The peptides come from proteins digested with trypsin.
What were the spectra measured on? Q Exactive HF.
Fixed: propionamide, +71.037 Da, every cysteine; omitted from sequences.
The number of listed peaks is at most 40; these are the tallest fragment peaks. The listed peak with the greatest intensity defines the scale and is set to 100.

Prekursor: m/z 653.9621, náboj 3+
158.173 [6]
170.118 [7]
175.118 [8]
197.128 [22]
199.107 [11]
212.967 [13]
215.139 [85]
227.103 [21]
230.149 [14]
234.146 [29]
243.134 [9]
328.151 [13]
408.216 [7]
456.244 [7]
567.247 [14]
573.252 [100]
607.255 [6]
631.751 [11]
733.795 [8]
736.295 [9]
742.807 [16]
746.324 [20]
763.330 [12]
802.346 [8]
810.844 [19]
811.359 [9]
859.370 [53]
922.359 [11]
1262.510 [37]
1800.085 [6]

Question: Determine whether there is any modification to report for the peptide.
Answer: No, there is none to report.

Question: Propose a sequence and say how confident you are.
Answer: EIPETKPQDGEEEEDSK - 0.99

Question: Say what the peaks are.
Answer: y15 3+ (573.252) | a2 (215.139) | y15 2+ (859.370) | y11 (1262.510) | y2 (234.146) | internal PE (227.103) | y13 2+ (746.324) | y14 2+ (810.844) | internal TK (230.149) | internal PET (328.151) | y11 2+ (631.751) | internal PE-CO (199.107) | y8 (922.359) | y6 (736.295) | b2 (243.134) | internal PETK (456.244) | y5 (607.255)